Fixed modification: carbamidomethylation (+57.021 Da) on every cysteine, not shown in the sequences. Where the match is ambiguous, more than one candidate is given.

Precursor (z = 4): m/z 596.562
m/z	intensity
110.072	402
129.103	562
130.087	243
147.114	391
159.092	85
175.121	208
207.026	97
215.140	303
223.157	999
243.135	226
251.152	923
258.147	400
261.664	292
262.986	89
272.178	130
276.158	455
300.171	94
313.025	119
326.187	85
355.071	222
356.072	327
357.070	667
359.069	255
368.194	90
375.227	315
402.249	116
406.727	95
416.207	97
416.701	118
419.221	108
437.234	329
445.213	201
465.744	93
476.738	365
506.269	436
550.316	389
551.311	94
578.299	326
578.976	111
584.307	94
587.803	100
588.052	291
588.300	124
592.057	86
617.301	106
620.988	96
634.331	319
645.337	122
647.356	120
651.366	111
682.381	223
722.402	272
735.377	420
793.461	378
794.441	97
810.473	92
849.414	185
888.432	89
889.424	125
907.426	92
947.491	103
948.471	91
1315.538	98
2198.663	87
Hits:
* HIWITAAKLEEANGNTQMVEK | confident
Elemental formula: C104H167N29O33S | Calculated mass: 2382.2002 Da | Intensity explained: 65% | Protein: Pre-mRNA-processing factor 6 (PRPF6, O94906) | Organism: Homo sapiens | Stretches of unproven order: H1-I2, A7-A12, N13-G14
Labelled peaks: 110.072 -> immonium H | 129.103 -> y1-H2O | 130.087 -> y1-NH3 | 147.114 -> y1 | 159.092 -> immonium W | 215.140 -> int. IT | 223.157 -> a2 | 243.135 -> int. LE | 251.152 -> b2 | 258.147 -> y2-H2O | 272.178 -> int. IW-CO | 276.158 -> y2 | 300.171 -> int. IW | 326.187 -> b5++ | 368.194 -> y6++ | 375.227 -> y3 | 416.207 -> y7-H2O++ | 416.701 -> y7-NH3++ | 419.221 -> b3-H2O | 437.234 -> b3 | 445.213 -> y8-NH3++ | 506.269 -> y4 | 550.316 -> b4 | 578.299 -> y16+++ | 592.057 -> parent-H2O++++ | 617.301 -> y5-NH3 | 634.331 -> y5 | 651.366 -> b5 | 682.381 -> b12++ | 722.402 -> b6 | 735.377 -> y6 | 849.414 -> y7 | 888.432 -> y8-H2O | 889.424 -> y8-NH3

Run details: Taxonomy: Homo sapiens. Protease used: trypsin. Fragmentation was carried out by HCD.